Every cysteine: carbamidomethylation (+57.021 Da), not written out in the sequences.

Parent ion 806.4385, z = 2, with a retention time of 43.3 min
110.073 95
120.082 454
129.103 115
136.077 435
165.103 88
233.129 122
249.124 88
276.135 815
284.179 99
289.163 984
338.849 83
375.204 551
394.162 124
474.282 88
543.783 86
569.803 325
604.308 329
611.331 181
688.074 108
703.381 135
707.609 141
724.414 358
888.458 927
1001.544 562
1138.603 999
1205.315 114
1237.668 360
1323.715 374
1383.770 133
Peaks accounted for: 289.163 [y2 +NR], 604.308 [y5 +TVD], 703.381 [y6 +V], 888.458 [y8 +NA], 1001.544 [y9 +L], 1138.603 [y10 +H], 569.803 [y10²⁺], 1237.668 [y11 +V], 276.135 [b2 +FQ], 375.204 [b3 +V], 611.331 [b5 +VH], 724.414 [b6 +L], 1323.715 [b12], 110.073 [imm(H)], 120.082 [imm(F)]
Suggested sequence: FQVVHLNAVTVDNR [firm]
Modified residues: none
Formula: C71H114N22O21
Monoisotopic mass: 1610.8529 Da
Precursor mass error: +5.9 ppm
Bond coverage: 8 of 13
Protein match: Zinc finger MYND domain-containing protein 19 (ZMYND19, Q96E35)
Neutral mass: 1610.862 Da
Stretches of unproven order: F1-Q2, N7-A8, T10-D12, N13-R14

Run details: In terms of species, the sample is from Homo sapiens. Precursor fragmentation: HCD.